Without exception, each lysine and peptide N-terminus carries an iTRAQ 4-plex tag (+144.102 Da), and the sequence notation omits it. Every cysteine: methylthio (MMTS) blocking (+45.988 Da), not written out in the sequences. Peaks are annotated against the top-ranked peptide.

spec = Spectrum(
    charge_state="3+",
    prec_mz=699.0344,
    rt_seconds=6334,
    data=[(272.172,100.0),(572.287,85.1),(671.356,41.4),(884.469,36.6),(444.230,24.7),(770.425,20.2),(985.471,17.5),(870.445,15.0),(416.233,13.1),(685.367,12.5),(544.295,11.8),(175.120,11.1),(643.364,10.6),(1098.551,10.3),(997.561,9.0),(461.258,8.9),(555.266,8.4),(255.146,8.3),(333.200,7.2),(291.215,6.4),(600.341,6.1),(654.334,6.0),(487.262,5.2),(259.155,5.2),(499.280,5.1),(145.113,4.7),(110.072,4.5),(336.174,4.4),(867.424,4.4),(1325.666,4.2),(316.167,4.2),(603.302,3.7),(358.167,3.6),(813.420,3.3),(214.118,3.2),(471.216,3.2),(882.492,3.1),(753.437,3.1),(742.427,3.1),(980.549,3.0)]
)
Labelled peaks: 175.12 -> y1 +R; 272.17 -> y2 +P; 685.37 -> y6; 813.42 -> y7 +Q; 870.45 -> y8 +G; 985.47 -> y9 +D; 1098.55 -> y10 +L; 1325.67 -> y12 +NL; 259.16 -> b1 +N; 444.23 -> b3 +GQ; 572.29 -> b4 +Q; 671.36 -> b5 +V; 770.43 -> b6 +V; 884.47 -> b7 +N; 997.56 -> b8 +L; 255.15 -> y2-NH3; 555.27 -> b4-NH3; 654.33 -> b5-NH3; 416.23 -> a3; 544.30 -> a4; 643.36 -> a5; 742.43 -> a6; 214.12 -> int VN
Possible sequences: {"NGQQVVNLLDGQGQLDPR": 0.99}
Chemical formula: C85[13C]3H147N28[15N]O30
Calculated mass: 2094.0940 Da
Bond coverage: 13 of 17
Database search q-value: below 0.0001
Protein: phospholipase C (DN052_14520, A0A2W1KLD3)
Precursor neutral mass: 2094.081 Da
Stretches of unproven order: G2-Q3, G13-D16

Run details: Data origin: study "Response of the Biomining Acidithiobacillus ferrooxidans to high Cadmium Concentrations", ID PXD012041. Species of origin: Acidithiobacillus ferrooxidans ATCC 53993. Sample conditions: strain: ATCC 53993; material: cells; itraq mix: control (114), adapted to 100 mM CdSO4 (115), 60 min shock in 75 mM CdSO4 (116). Digestion: trypsin. Tandem mass spectra were obtained on TripleTOF 5600.